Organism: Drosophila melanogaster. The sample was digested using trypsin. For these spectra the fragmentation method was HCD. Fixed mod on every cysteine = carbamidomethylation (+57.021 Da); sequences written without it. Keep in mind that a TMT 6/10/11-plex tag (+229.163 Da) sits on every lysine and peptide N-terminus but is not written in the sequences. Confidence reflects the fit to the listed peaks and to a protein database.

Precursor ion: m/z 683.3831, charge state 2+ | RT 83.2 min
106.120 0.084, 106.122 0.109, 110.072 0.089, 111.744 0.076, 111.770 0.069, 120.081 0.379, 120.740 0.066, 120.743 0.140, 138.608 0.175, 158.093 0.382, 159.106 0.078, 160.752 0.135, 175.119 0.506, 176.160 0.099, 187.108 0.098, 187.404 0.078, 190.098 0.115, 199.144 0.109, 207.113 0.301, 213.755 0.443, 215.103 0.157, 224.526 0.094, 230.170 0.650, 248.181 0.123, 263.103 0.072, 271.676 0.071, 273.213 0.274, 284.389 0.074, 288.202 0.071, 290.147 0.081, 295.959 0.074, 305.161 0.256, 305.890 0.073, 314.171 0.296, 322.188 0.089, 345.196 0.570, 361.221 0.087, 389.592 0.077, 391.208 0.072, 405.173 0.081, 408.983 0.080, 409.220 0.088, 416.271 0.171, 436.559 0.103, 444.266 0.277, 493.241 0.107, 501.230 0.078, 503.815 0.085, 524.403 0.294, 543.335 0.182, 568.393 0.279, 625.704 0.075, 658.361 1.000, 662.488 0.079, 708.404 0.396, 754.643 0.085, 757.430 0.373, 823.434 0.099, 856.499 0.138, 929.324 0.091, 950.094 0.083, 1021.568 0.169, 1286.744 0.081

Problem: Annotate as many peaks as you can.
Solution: {"175.119": "y1 +R", "322.188": "y2 +F", "409.220": "y3 +S", "708.404": "y6 +VVT", "823.434": "y7 +D", "1021.568": "y9 +VV", "345.196": "b1 +D", "444.266": "b2 +V", "543.335": "b3 +V", "658.361": "b4 +D", "757.430": "b5 +V", "856.499": "b6 +V", "158.093": "y1-17", "305.161": "y2-17", "391.208": "y3-18", "493.241": "y4-17", "416.271": "a2", "187.108": "int. VD-28", "199.144": "int. VV", "215.103": "int. VD", "314.171": "int. VVD", "120.081": "imm. F", "230.170": "tag ion"}

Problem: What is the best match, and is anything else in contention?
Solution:
  DVVDVVTSFR (confidence 99%)

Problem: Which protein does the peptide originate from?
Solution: Tumor suppressor protein 101 (TSG101, Q9VVA7), residues 25 to 34.

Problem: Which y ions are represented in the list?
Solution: y1, y2, y3, y6, y7 and y9.

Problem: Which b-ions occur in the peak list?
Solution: b1, b2, b3, b4, b5 and b6.